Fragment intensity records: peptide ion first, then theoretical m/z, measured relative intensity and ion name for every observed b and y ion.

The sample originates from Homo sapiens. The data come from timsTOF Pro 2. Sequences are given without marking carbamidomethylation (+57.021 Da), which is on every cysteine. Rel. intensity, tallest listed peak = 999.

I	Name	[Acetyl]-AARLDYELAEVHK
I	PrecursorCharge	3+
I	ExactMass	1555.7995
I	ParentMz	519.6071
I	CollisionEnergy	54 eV
#m/e	Relative	label
185.0921	259	b2+
227.6423	240	b4++
292.1635	198	y5++
341.1932	336	b3+
348.7056	137	y6++
383.2401	172	y3+
413.2269	172	y7++
454.2773	114	b4+
512.2827	182	y4+
552.2720	404	y9++
569.3042	513	b5+
583.3198	999	y5+
637.3248	254	b11++
696.4039	460	y6+
722.3832	248	y12++
825.4465	423	y7+
861.4101	137	b7+
974.4942	69	b8+
1045.5312	116	b9+

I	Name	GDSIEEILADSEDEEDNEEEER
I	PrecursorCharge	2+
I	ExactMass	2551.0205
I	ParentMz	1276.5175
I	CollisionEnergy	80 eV
#m/e	Relative	label
304.1616	999	y2+
373.1718	862	b4+
433.2041	917	y3+
502.2144	671	b5+
562.2467	848	y4+
631.2570	561	b6+
691.2893	452	y5+
744.3410	698	b7+
805.3323	150	y6+
857.4251	903	b8+
920.3592	547	y7+
928.4622	123	b9+
1049.4017	684	y8+
1178.4443	876	y9+
1259.5637	575	b12+
1293.4713	356	y10+
1422.5139	123	y11+
1509.5459	315	y12+
1624.5729	657	y13+
1695.6100	137	y14+
1808.6941	287	y15+

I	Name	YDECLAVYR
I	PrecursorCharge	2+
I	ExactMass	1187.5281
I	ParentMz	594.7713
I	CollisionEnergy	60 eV
#m/e	Relative	label
175.1190	95	y1+
279.0975	299	b2+
408.1401	281	b3+
437.2507	271	y3+
508.2878	714	y4+
568.1708	457	b4+
621.3719	556	y5+
752.2920	91	b6+
781.4025	721	y6+
910.4451	999	y7+
1025.4720	587	y8+

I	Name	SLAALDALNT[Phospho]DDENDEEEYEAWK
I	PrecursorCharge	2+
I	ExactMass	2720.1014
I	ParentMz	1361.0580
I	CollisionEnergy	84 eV
#m/e	Relative	label
201.1234	337	b2+
272.1605	509	b3+
333.1921	465	y2+
343.1976	999	b4+
404.2292	458	y3+
456.2816	363	b5+
533.2719	687	y4+
571.3086	267	b6+
642.3457	146	b7+
696.3351	592	y5+
755.4298	420	b8+
825.3777	465	y6+
869.4727	331	b9+
954.4203	140	y7+
1050.4867	64	b10+
1083.4629	229	y8+
1165.5137	57	b11+
1198.4899	140	y9+
1280.5406	337	b12+
1312.5328	115	y10+
1409.5833	248	b13+
1441.5754	64	y11+
1556.6023	299	y12+
1638.6531	286	b15+
1852.6433	255	y14+
1896.7383	305	b17+
1966.6862	140	y15+

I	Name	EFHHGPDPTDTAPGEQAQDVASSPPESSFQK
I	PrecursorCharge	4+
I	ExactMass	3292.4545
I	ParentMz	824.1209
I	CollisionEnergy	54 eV
#m/e	Relative	label
411.7032	365	y7++
414.1772	481	b3+
422.2398	284	y3+
460.2296	999	y8++
503.7456	685	y9++
509.2718	576	y4+
509.7225	474	b9++
551.2361	73	b4+
567.2360	474	b10++
596.3038	270	y5+
608.2576	204	b5+
617.7598	474	b11++
653.2784	729	b12++
705.3104	182	b6+
725.3464	66	y6+
730.3155	445	b14++
794.8368	722	b15++
820.3373	211	b7+
822.3992	401	y7+
858.8661	525	b16++
894.3846	474	b17++
919.4520	853	y8+
958.4139	401	b18++
994.9634	868	y19++
1006.4840	160	y9+
1015.9274	860	b19++
1065.4615	489	b20++
1093.5160	182	y10+
1100.9801	598	b21++
1133.4647	197	b10+
1144.4962	438	b22++
1164.5531	211	y11+
1189.0431	80	y23++
1234.5123	394	b11+
1305.5494	204	b12+
1378.6486	357	y13+
1588.6663	306	b15+
1716.7249	190	b16+
1915.8206	66	b18+

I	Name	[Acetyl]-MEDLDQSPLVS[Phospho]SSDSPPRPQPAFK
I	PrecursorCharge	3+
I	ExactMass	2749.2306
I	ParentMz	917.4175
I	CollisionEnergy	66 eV
#m/e	Relative	label
174.0583	258	b1+
294.1812	314	y2+
303.1009	459	b2+
365.2183	346	y3+
418.1279	999	b3+
462.2711	790	y4+
519.2982	423	y9++
531.2119	463	b4+
646.2389	294	b5+
687.3824	508	y6+
707.3597	302	y13++
774.2974	258	b6+
790.8589	801	y14++
840.3931	278	y15++
843.4835	274	y7+
861.3295	310	b7+
940.5363	395	y8+
945.4615	858	y17++
988.9775	758	y18++
1032.4351	250	b18++
1037.5891	737	y9+
1053.0068	367	y19++
1110.5203	367	y20++
1124.6211	338	y10+
1167.0623	391	y21++
1170.5347	197	b10+
1224.5758	89	y22++
1289.0970	177	y23++
1326.6801	250	y12+
1413.7122	81	y13+
1580.7104	189	y14+
1679.7789	149	y15+

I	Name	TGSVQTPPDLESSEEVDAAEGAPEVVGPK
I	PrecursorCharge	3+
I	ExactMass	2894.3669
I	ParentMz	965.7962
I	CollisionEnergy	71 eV
#m/e	Relative	label
244.1656	179	y2+
246.1084	236	b3+
301.1870	241	y3+
345.1768	145	b4+
363.2133	249	y7++
400.2554	555	y4+
427.2425	152	y9++
473.2354	321	b5+
499.3239	150	y5+
574.2831	338	b6+
620.3144	109	y13++
628.3665	162	y6+
671.3359	84	b7+
725.4192	657	y7+
734.3699	75	y15++
796.4564	217	y8+
798.8912	118	y16++
853.4778	999	y9+
883.4156	150	b9+
982.5204	321	y10+
996.4996	104	b10+
1053.5575	454	y11+
1124.5946	60	y12+
1125.5422	133	b11+
1161.5529	97	y23++
1212.0767	130	y24++
1212.5742	179	b12+
1239.6216	215	y13+
1299.6063	99	b13+
1338.6899	27	y14+
1428.6489	46	b14+
1467.7325	51	y15+
1557.6915	58	b15+
1656.7599	87	b16+
1771.7869	24	b17+

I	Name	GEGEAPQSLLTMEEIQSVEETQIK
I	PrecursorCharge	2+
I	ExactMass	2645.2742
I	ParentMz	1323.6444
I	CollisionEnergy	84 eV
#m/e	Relative	label
388.2554	426	y3+
489.3031	799	y4+
618.3457	559	y5+
669.2839	839	b7+
747.3883	440	y6+
869.4000	146	b9+
933.4888	280	y8+
982.4840	639	b10+
1061.5474	613	y9+
1174.6313	693	y10+
1303.6740	999	y11+
1432.7166	693	y12+
1472.6573	679	b14+
1563.7571	533	y13+
1777.8888	706	y15+
1800.8320	493	b17+

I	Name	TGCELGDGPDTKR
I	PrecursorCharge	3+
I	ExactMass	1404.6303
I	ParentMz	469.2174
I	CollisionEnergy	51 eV
#m/e	Relative	label
175.1190	360	y1+
303.2139	121	y2+
308.6743	186	y5++
319.1071	221	b3+
337.1850	283	y6++
404.2616	578	y3+
423.2092	35	y8++
448.1497	118	b4+
519.2885	999	y4+
616.3413	398	y5+
673.3628	457	y6+
788.3897	183	y7+
845.4112	312	y8+
958.4952	203	y9+
1087.5378	124	y10+

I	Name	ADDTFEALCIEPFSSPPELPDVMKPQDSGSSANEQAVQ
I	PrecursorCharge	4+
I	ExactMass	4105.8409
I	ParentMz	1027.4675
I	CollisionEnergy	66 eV
#m/e	Relative	label
246.1448	590	y2+
302.0983	710	b3+
403.1460	891	b4+
445.2405	999	y4+
550.2144	806	b5+
688.3260	939	y6+
750.2941	469	b7+
863.3781	397	b8+
933.4272	337	y9+
1023.4088	494	b9+
1136.4928	602	b10+
1265.5354	217	b11+
1299.6030	782	y25++
1421.6636	879	y27++
1587.7178	770	b29++
1683.7207	457	b15+